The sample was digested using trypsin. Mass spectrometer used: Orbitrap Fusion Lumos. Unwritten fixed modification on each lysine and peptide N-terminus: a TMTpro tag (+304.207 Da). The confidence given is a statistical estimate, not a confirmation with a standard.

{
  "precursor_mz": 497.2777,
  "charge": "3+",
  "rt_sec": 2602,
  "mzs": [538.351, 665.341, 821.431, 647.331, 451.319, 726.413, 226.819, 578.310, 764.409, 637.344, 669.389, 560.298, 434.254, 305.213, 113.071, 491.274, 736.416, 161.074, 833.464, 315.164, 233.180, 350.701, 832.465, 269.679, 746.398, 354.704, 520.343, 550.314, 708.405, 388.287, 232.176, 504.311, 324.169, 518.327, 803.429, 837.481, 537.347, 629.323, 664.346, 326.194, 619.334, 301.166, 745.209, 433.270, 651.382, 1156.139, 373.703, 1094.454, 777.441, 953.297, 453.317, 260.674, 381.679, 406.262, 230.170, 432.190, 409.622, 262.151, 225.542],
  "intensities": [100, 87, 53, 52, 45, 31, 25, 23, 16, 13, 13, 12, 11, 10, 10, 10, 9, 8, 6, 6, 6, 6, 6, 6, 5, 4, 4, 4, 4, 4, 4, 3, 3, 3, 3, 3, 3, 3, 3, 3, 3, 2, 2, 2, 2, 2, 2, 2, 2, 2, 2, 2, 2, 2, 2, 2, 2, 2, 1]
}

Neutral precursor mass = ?
Evaluating 3 × (m/z − 1.00728) gives 1488.811 Da.

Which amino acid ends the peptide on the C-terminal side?
K, that is, lysine.

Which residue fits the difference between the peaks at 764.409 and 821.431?
The spacing of 57.022 matches glycine (G), whose residue mass is 57.021.

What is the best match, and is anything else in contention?
EGSSVGMSK
Reliability: 99%

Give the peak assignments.
y2+ at 538.351, b4+ at 665.341, b6+ at 821.431, b4-H2O+ at 647.331, y1+ at 451.319, y4+ at 726.413, b3+ at 578.310, b5+ at 764.409, a4+ at 637.344, y3+ at 669.389, b3-H2O+ at 560.298, b1+ at 434.254, cleaved tag at 305.213, b2+ at 491.274, a5+ at 736.416, y2++ at 269.679, b5-H2O+ at 746.398, y4-H2O++ at 354.704, y2-H2O+ at 520.343, a3+ at 550.314, y4-H2O+ at 708.405, y3-H2O++ at 326.194, y3-H2O+ at 651.382, y2-H2O++ at 260.674, a1+ at 406.262